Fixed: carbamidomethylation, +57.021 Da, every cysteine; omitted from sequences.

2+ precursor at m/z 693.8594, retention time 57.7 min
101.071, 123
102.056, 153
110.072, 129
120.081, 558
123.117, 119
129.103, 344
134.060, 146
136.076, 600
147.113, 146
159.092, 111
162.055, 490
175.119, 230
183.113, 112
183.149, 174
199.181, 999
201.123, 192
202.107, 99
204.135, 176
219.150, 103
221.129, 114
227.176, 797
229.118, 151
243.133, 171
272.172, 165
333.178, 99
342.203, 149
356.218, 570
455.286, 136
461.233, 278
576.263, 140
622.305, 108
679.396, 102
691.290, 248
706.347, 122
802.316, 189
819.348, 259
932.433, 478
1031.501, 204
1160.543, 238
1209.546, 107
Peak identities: 147.113: y1, 204.135: y2, 333.178: y3, 461.233: y5, 576.263: y6, 691.290: y7, 819.348: y8, 932.433: y9, 1031.501: y10, 1160.543: y11, 227.176: b2, 356.218: b3, 455.286: b4, 129.103: y1-H2O, 802.316: y8-NH3, 679.396: b6-NH3, 199.181: a2, 201.123: internal EV-CO, 229.118: internal EV, 243.133: internal LE, 342.203: internal LEV, 101.071: immonium Q, 102.056: immonium E
Matches:
1) LLEVLQDDGAEGK [almost certain]
Modified residues: none; Elemental formula: C59H99N15O23; Precursor error: +0.3 ppm; Bonds covered: 10 of 12; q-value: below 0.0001; Source protein: Similar to Uncharacterized protein conserved in bacteria with a cystatin-like fold (Esi_0027_0133, D7FUF9); Residues: 40-52; Residues the ladder does not order: G9-A10

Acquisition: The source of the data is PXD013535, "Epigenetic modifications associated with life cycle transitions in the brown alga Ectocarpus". The sample was taken from Ectocarpus siliculosus. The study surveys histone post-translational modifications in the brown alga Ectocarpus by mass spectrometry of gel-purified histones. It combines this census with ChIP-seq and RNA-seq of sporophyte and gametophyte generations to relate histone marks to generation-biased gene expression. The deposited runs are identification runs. Sample details: strain: Ec32; material: histones from isolated nuclei; extract: acid-extracted histones, SDS-PAGE gel band, protease digest. The protease here was trypsin. Data were collected with HCD fragmentation on Q Exactive HF-X.